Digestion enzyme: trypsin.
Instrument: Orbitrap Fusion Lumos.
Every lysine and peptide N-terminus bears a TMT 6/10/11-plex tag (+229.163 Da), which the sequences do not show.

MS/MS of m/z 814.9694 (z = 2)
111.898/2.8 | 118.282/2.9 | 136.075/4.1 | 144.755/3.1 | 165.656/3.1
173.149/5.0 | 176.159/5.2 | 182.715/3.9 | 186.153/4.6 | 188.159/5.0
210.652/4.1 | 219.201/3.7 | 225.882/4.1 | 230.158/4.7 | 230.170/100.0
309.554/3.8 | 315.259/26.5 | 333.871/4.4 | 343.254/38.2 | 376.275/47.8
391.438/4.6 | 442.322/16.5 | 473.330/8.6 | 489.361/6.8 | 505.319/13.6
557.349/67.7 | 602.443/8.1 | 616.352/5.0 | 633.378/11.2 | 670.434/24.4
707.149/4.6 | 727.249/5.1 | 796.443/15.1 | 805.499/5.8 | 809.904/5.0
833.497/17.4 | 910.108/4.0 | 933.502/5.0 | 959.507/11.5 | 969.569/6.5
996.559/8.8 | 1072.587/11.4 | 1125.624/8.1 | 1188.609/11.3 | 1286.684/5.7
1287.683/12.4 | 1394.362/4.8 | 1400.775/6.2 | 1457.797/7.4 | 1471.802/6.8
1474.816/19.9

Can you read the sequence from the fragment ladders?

The neutral mass is 1627.924 Da for the 2+ precursor at m/z 814.9694.

y series, reading in from the C-terminus, initial value water plus a proton (19.018):
y1 376.275: +357.257 = K(+229.16)
y2 505.319: +129.044 = E
y3 633.378: +128.059 = Q
y4 796.443: +163.065 = Y
y5 959.507: +163.064 = Y
y6 1072.587: +113.080 = L/I
y8 1286.684: +214.097 = a gap consistent with D + V
Whole peptide (MH+) minus the last y ion: 342.25 = L/I with the terminal +229.16

b series, N-terminal residue first, counted from a proton (1.007):
b1 343.254: +342.247 = L/I with the terminal +229.16
b2 442.322: +99.068 = V
b3 557.349: +115.027 = D
b4 670.434: +113.085 = L/I
b5 833.497: +163.063 = Y
b6 996.559: +163.062 = Y
Spacing between the final b ion and MH+ minus water: 614.36 = a gap, not read here

This spectrum was matched to LVDLYYQEK, which has a computed mass of 1627.923 Da. The masses do not tell L from I, so that choice is not read from the ladders.

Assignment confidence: 0.99
Explained peaks: 230.170: tag ion, 557.349: b3, 376.275: y1, 343.254: b1, 315.259: a1, 670.434: b4, 833.497: b5, 442.322: b2, 796.443: y4, 505.319: y2, 959.507: y5, 1072.587: y6, 633.378: y3, 996.559: b6, 805.499: a5, 1286.684: y8, 616.352: y3-NH3, 136.075: immonium Y